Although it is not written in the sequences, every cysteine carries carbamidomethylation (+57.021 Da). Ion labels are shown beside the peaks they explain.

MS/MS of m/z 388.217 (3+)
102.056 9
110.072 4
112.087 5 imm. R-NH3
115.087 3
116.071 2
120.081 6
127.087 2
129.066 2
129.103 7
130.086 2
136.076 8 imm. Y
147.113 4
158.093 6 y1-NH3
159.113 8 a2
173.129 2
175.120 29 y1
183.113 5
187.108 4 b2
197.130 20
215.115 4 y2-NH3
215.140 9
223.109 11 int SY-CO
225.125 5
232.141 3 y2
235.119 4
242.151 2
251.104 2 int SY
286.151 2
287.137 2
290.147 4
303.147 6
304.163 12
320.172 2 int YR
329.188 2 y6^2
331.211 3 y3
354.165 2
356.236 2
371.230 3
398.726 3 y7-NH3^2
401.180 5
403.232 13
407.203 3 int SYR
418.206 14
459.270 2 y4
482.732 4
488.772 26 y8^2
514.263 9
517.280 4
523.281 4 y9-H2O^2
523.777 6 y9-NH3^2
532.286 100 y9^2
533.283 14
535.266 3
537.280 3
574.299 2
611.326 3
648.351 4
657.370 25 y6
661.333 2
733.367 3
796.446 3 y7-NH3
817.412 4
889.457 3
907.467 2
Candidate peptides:
1) VSYRPTQVGR (confidence 0.99)
Mods: none | Formula: C50H83N17O15 | Theoretical neutral mass: 1161.6255 Da | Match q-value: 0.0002

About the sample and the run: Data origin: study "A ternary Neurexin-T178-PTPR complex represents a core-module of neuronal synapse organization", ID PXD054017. The study covers Mus musculus and Rattus norvegicus. The proteins underwent trypsin digestion. MS/MS fragmentation: HCD.